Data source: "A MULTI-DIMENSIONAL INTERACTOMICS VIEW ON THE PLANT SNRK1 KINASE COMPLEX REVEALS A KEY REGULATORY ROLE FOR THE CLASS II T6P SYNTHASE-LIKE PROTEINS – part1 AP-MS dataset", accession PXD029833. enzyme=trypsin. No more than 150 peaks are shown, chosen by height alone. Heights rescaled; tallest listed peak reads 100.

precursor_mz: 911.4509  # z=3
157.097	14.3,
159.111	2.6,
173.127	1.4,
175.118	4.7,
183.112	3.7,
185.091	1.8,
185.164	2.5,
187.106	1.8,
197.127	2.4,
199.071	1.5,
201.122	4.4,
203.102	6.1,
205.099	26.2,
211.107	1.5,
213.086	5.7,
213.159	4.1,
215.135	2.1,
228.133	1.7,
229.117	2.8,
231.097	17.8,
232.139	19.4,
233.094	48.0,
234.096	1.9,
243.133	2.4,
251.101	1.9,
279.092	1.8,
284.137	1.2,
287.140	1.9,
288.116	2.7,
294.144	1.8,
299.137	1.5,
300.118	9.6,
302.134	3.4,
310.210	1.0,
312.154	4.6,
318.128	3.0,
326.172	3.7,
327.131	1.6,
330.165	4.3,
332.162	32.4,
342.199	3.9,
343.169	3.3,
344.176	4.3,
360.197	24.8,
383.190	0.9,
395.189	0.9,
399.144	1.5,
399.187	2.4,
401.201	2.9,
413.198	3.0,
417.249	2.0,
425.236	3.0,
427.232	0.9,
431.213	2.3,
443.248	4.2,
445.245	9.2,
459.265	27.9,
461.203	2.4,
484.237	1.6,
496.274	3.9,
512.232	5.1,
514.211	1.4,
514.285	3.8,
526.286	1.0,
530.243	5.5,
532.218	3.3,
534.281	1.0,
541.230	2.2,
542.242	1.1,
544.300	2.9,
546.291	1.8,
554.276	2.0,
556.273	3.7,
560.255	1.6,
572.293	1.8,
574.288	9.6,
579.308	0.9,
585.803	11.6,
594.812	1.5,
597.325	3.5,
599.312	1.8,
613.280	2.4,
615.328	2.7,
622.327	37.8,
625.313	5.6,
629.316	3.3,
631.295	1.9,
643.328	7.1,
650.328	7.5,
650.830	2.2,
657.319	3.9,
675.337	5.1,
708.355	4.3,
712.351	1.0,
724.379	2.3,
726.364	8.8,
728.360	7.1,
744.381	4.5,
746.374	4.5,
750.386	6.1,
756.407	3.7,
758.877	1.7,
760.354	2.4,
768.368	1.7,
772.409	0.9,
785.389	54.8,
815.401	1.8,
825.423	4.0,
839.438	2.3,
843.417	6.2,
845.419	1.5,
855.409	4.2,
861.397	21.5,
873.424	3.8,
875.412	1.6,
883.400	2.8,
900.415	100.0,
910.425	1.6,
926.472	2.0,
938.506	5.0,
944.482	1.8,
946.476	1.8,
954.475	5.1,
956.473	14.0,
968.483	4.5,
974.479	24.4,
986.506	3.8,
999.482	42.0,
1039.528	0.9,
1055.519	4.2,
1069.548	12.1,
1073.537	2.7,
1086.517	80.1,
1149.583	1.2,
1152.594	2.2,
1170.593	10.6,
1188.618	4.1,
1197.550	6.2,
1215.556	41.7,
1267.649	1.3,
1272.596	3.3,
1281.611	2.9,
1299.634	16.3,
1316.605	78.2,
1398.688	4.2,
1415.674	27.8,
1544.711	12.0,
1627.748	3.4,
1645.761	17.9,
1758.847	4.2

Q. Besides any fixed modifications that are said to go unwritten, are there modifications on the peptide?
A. No, nothing to report.

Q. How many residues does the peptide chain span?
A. Length: 24 residues.

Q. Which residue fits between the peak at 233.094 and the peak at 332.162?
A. A difference of 99.068 is observed; it matches valine (V), residue mass 99.068.

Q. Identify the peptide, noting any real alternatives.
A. TMVLETADLLTEVTESVDYYVQGR, 0.99

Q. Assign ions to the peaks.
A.
- 175.118: y(1)
- 232.139: y(2)
- 360.197: y(3)
- 459.265: y(4)
- 622.327: y(5)
- 785.389: y(6)
- 900.415: y(7)
- 999.482: y(8)
- 1086.517: y(9)
- 1215.556: y(10)
- 1316.605: y(11)
- 1415.674: y(12)
- 1544.711: y(13)
- 1645.761: y(14)
- 1758.847: y(15)
- 233.094: b(2)
- 332.162: b(3)
- 445.245: b(4)
- 574.288: b(5)
- 675.337: b(6)
- 746.374: b(7)
- 861.397: b(8)
- 974.479: b(9)
- 1188.618: b(11)
- 343.169: y(3)-NH3
- 768.368: y(6)-NH3
- 1197.550: y(10)-H2O
- 1627.748: y(14)-H2O
- 427.232: b(4)-H2O
- 556.273: b(5)-H2O
- 657.319: b(6)-H2O
- 728.360: b(7)-H2O
- 956.473: b(9)-H2O
- 1069.548: b(10)-H2O
- 1170.593: b(11)-H2O
- 1299.634: b(12)-H2O
- 205.099: a(2)
- 417.249: a(4)
- 546.291: a(5)
- 159.111: int. SV-CO
- 173.127: int. VT-CO
- 183.112: int. VT-H2O
- 185.164: int. VL-CO
- 187.106: int. SV
- 201.122: int. VT
- 203.102: int. ET-CO
- 213.086: int. ET-H2O
- 213.159: int. VL
- 228.133: int. VQ
- 229.117: int. DL
- 231.097: int. ET
- 243.133: int. LE
- 288.116: int. TAD
- 299.137: int. YY-CO
- 300.118: int. TES-H2O
- 302.134: int. ETA
- 312.154: int. TEV-H2O
- 318.128: int. TES
- 327.131: int. YY
- 330.165: int. TEV
- 342.199: int. VLE
- 401.201: int. TADL
- 431.213: int. TEVT
- 443.248: int. VLET
- 541.230: int. VDYY
- 234.096: b(2) 13C